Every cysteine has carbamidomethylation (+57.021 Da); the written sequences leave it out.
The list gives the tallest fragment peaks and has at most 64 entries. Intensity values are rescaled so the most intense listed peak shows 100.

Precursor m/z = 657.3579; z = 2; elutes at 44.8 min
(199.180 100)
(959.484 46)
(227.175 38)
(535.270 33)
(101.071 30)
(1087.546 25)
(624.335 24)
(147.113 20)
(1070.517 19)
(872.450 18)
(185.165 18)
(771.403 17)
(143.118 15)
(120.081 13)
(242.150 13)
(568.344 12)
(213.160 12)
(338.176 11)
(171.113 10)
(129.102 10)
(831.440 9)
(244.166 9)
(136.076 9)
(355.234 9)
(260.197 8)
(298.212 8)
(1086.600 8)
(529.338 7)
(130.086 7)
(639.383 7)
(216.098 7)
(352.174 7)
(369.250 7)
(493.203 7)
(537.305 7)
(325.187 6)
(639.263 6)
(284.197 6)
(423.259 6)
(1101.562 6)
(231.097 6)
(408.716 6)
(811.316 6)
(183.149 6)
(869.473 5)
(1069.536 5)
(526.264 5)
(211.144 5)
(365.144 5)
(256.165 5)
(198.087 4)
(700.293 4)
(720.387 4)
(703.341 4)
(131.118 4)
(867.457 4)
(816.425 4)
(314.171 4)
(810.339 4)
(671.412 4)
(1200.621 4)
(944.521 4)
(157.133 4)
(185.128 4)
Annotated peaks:
101.071  imm. Q
120.081  imm. F
129.102  y1-H2O+
130.086  y1-NH3+
136.076  imm. Y
147.113  y1+
198.087  internal QS-H2O
199.180  a2+
216.098  internal QS
227.175  b2+
242.150  internal LQ
260.197  y2+
355.234  b3+
365.144  internal SNY
423.259  y3+
535.270  y9-H2O++
537.305  y4+
624.335  y5+
771.403  y6+
872.450  y7+
959.484  y8+
1069.536  y9-H2O+
1070.517  y9-NH3+
1087.546  y9+
1200.621  y10+
Plausible peptides:
1. LLQSTFSNYIK | confident
Elemental formula: C61H96N14O18 | Calculated monoisotopic mass: 1312.7027 Da | Precursor mass error: -1.1 ppm | Bond coverage: 10 of 10 | Organism: Psylliodes chrysocephalus | Order not fixed by the main ion series: none

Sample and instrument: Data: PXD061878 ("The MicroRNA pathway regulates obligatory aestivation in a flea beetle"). The sample under study is from Psylliodes chrysocephalus. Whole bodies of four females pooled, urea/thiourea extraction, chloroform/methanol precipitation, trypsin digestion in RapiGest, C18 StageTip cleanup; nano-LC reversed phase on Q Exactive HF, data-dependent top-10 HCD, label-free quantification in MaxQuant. Experimental condition: material: whole body, adult females (pool of 4). Digestion: trypsin. Ion dissociation was performed by HCD.